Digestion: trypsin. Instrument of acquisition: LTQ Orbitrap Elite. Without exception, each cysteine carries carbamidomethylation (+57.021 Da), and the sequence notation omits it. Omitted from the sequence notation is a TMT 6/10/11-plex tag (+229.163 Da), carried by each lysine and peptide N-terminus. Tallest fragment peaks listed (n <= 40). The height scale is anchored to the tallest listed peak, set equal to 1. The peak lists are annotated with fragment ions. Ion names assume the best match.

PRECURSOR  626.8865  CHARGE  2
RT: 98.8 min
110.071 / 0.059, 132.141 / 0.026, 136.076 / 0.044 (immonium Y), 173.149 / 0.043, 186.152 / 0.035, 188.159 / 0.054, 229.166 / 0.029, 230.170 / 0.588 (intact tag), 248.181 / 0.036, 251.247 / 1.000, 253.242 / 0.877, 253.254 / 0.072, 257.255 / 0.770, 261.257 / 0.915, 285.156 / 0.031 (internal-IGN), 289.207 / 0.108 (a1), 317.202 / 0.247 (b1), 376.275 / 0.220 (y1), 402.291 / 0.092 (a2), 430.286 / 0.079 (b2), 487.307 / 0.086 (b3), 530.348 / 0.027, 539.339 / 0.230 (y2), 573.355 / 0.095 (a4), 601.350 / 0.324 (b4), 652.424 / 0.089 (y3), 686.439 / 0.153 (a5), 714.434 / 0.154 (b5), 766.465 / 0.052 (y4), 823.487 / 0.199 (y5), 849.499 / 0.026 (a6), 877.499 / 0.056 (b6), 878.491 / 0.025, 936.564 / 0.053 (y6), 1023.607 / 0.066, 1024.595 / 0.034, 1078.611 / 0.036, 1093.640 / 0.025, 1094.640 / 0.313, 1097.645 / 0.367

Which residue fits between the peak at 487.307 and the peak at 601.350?
The spacing comes out at 114.043. That corresponds to asparagine (N), residue mass 114.043.

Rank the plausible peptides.
  SIGNIYK (prob. 0.99)

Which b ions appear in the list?
b1, b2, b3, b4, b5 and b6.

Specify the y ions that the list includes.
y1, y2, y3, y4, y5 and y6.

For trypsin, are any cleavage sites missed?
No, none.